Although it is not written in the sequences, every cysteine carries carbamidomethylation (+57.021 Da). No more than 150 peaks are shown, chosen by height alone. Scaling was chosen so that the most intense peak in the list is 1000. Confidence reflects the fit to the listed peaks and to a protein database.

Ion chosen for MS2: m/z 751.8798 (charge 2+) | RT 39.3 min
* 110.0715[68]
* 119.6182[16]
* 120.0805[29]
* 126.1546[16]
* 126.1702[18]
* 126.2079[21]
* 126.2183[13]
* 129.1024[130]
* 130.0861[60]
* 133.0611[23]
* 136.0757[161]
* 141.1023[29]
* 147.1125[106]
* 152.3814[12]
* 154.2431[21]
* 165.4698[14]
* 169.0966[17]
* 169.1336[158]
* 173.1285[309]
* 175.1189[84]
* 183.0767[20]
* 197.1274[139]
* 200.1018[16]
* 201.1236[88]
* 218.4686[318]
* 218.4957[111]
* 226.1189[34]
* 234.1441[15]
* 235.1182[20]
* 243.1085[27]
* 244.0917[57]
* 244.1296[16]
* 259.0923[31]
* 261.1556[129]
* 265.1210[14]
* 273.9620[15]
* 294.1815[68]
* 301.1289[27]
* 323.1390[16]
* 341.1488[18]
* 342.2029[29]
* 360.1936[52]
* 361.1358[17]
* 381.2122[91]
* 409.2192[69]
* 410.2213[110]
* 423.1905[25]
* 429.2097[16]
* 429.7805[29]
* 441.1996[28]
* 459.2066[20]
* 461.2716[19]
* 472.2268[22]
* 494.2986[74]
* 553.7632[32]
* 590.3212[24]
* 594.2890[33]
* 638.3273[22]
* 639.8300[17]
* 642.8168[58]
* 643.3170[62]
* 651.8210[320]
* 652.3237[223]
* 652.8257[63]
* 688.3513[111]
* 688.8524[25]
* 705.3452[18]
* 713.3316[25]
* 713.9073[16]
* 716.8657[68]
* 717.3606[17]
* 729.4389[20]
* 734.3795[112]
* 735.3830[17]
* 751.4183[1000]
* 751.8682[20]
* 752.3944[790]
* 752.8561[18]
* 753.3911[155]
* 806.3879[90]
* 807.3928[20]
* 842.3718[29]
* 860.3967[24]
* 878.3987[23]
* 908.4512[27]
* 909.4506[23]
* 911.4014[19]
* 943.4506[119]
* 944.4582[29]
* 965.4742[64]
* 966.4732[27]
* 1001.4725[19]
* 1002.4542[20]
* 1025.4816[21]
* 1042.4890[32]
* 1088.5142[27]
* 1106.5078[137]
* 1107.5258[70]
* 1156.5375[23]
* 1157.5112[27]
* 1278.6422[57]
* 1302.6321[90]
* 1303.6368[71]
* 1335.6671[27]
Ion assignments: 651.8210 = y11++, 173.1285 = a2, 652.3237 = y11++ isotope, 136.0757 = imm. Y, 169.1336 = VP-CO internal, 197.1274 = VP internal, 1106.5078 = y9, 129.1024 = y1-H2O, 261.1556 = y2, 943.4506 = y8, 147.1125 = y1, 1302.6321 = y11, 806.3879 = y7, 201.1236 = b2, 1303.6368 = y11 isotope, 110.0715 = imm. H, 652.8257 = y11++ 2nd isotope, 643.3170 = y11-NH3++, 130.0861 = y1-NH3, 642.8168 = y11-H2O++, 360.1936 = PVY internal, 594.2890 = y10-H2O++, 553.7632 = y9++, 1042.4890 = b9, 944.4582 = y8 isotope, 301.1289 = YH internal, 1088.5142 = y9-H2O, 590.3212 = y5, 472.2268 = y8++, 807.3928 = y7 isotope, 461.2716 = y4, 705.3452 = y6, 244.1296 = y2-NH3
Assignment: TVPVYHTDESINK, probability 0.99
Elemental formula: C66H103N17O23
Calculated monoisotopic mass: 1501.7413 Da
Share of listed intensity explained: 39%
Bond coverage: 9 of 12
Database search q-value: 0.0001
Source protein: Protein ref(2)P (ref(2)P, P14199)
Protein positions: 545-557
Protein's organism: Drosophila melanogaster
Precursor neutral mass: 1501.745 Da
Residues the ladder does not order: T1-V2, P3-V4, S10-I11

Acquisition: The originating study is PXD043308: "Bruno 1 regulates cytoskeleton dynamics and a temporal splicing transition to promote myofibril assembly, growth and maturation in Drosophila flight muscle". Taxon: Drosophila melanogaster. The study examines how the CELF family RNA-binding protein Bruno 1 (Bru1) controls myofibril assembly, growth and maturation and a developmental splicing transition in Drosophila indirect flight muscle. Whole-proteome label-free mass spectrometry compared control (w1118) and bru1 mutant (bru1M2) flight muscle at 72 h after puparium formation and in 1-day adults, with 4 biological replicates per genotype, alongside mRNA-Seq. Recorded for this sample: material: flight muscle. The peptides come from proteins digested with trypsin. For these measurements the instrument was Q Exactive HF and fragmentation was done by HCD.